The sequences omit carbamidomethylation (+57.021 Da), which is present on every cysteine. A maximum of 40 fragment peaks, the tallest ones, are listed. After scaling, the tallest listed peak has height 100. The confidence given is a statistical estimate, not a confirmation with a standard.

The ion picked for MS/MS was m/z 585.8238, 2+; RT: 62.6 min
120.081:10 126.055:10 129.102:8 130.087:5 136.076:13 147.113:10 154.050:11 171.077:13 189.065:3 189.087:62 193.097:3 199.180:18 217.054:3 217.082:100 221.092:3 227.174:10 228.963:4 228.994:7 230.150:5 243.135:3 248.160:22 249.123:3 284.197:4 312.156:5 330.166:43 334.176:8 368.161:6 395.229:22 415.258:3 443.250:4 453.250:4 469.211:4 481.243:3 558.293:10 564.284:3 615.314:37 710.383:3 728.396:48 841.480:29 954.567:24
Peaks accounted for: y1 at 147.113 | y2 at 248.160 | y3 at 395.229 | y4 at 558.293 | y5 at 615.314 | y6 at 728.396 | y7 at 841.480 | y8 at 954.567 | b2 at 217.082 | b3 at 330.166 | b4 at 443.250 | y1-H2O at 129.102 | y1-NH3 at 130.087 | y2-H2O at 230.150 | y6-H2O at 710.383 | b3-H2O at 312.156 | a2 at 189.087 | a4 at 415.258 | int GY-CO at 193.097 | int LL-CO at 199.180 | int GY at 221.092 | int LL at 227.174 | int EL at 243.135 | int FT at 249.123 | int LLG at 284.197 | int LGY at 334.176 | int GYF at 368.161 | int GYFT at 469.211 | int LGYF at 481.243 | Imm-F at 120.081 | Imm-Y at 136.076
Peptide call: SELLLGYFTK (firm, 99%)
Modifications: none | Elemental formula: C56H87N11O16 | Monoisotopic mass: 1169.6332 Da | Precursor mass error: -0.2 ppm | Matched intensity: 90% | Bonds covered: 8 of 9 | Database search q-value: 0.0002 | Measured neutral mass: 1169.633 Da | Order taken from the database: S1-E2

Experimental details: Sample details: organism: Metallosphaera javensis; material: whole cells; treatment: none (host monoculture). Digestion protease: trypsin. Data were collected with HCD fragmentation on Orbitrap Exploris 480.